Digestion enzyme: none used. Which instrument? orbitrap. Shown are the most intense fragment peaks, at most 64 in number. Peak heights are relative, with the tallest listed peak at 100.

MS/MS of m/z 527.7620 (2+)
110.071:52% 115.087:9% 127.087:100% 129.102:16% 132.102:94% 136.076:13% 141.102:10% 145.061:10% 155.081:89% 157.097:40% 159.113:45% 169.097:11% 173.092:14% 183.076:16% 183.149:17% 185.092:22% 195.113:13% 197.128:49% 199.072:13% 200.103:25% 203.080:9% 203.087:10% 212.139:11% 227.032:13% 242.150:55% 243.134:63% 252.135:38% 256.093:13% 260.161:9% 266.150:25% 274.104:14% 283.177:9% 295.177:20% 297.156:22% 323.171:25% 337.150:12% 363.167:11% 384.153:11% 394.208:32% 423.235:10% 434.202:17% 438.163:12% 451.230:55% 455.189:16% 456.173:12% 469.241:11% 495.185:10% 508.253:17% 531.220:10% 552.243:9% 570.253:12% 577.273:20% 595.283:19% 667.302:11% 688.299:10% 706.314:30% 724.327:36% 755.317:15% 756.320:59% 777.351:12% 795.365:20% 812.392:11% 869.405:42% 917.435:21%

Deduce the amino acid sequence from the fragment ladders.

The precursor is at m/z 527.7620, its charge is 2+, and its neutral mass is 1053.509 Da.

b series, reading in from the N-terminus, initial value a proton (1.007):
b2 155.081: +154.074 = a gap that may be G + P (this step gives no order)
b3 252.135: +97.054 = P
b4 323.171: +71.036 = A
b5 451.230: +128.059 = Q
b6 508.253: +57.023 = G
b7 595.283: +87.030 = S
b8 724.327: +129.044 = E
b9 795.365: +71.038 = A
From the last b ion up to MH+ less water: 241.14 = a gap that may be L/I + Q (this step gives no order)

Result: (154.074 Da)PAQGSEA(241.14 Da), incomplete where a mass is shown.

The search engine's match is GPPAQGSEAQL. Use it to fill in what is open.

154.074 Da is GP, whose residues add up to 154.074.
241.14 Da is QL, whose residues add up to 241.143.
Total: 1053.509 Da calculated, 1053.509 Da from the precursor.

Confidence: 0.99
Labelled peaks: 127.087 (a2); 132.102 (y1); 141.102 (internal PA-CO); 145.061 (internal GS); 155.081 (b2); 169.097 (internal PA); 195.113 (internal PP); 200.103 (internal AQ); 242.150 (y2-H2O); 243.134 (y2-NH3); 252.135 (b3); 256.093 (internal GSE-H2O); 260.161 (y2); 266.150 (internal PPA); 274.104 (internal GSE); 295.177 (a4); 297.156 (internal PAQ); 323.171 (b4); 394.208 (internal PPAQ); 423.235 (a5); 434.202 (b5-NH3); 451.230 (b5); 508.253 (b6); 570.253 (internal PAQGSE); 577.273 (b7-H2O); 595.283 (b7); 706.314 (b8-H2O); 724.327 (b8); 777.351 (b9-H2O); 795.365 (b9)